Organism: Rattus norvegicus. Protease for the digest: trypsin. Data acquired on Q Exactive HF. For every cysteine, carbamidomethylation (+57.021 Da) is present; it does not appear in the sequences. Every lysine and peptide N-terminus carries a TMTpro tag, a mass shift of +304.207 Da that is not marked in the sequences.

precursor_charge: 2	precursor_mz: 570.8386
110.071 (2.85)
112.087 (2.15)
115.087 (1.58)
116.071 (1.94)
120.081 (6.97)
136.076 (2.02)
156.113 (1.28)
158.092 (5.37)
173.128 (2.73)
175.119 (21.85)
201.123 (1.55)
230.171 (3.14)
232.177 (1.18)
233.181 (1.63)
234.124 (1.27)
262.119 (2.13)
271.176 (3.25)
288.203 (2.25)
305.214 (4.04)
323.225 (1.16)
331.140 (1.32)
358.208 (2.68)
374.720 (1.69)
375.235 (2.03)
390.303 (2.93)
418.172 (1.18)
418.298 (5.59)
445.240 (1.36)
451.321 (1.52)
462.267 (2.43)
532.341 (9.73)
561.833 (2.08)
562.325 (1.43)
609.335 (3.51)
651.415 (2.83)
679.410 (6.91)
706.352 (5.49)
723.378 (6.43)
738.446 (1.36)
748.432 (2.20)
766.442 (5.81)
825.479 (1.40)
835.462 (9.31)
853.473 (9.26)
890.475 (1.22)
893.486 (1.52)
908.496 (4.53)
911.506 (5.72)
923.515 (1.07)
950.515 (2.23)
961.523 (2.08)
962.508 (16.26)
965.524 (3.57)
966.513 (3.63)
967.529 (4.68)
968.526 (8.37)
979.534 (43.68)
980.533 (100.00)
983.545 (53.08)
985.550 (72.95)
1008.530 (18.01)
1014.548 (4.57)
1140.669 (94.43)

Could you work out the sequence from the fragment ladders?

For precursor m/z 570.8386 and charge 2+: neutral mass 1139.663 Da.

y series read C-terminus first; origin at water plus a proton (19.018):
y1 175.119: +156.101 = R
y2 288.203: +113.084 = L/I
y3 375.235: +87.032 = S
y4 462.267: +87.032 = S
y5 609.335: +147.068 = F
y6 723.378: +114.043 = N
Spacing between the final y ion and MH+: 417.29 = L/I with the terminal +304.21

b ladder as read from the N-terminus, with a proton (1.007) as the base:
b1 418.298: +417.291 = L/I with the terminal +304.21
b2 532.341: +114.043 = N
b3 679.410: +147.069 = F
b4 766.442: +87.032 = S
b5 853.473: +87.031 = S
Final b -> MH+ less water: 269.19 = a gap that fits L/I + R (order open)

Spectrum assigned to INFSSLR (calc. 1139.662 Da). Telling L from I takes more than these masses.

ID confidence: 0.99
Labelled peaks: 112.09 [Imm-R-NH3] | 120.08 [Imm-F] | 158.09 [y1-NH3] | 175.12 [y1] | 271.18 [y2-NH3] | 288.20 [y2] | 305.21 [intact tag] | 358.21 [y3-NH3] | 375.24 [y3] | 390.30 [a1] | 418.30 [b1] | 445.24 [y4-NH3] | 462.27 [y4] | 532.34 [b2] | 561.83 [precursor-H2O 2+] | 562.33 [precursor-NH3 2+] | 609.34 [y5] | 651.42 [a3] | 679.41 [b3] | 706.35 [y6-NH3] | 723.38 [y6] | 738.45 [a4] | 748.43 [b4-H2O] | 766.44 [b4] | 825.48 [a5] | 835.46 [b5-H2O] | 853.47 [b5] | 1140.67 [precursor]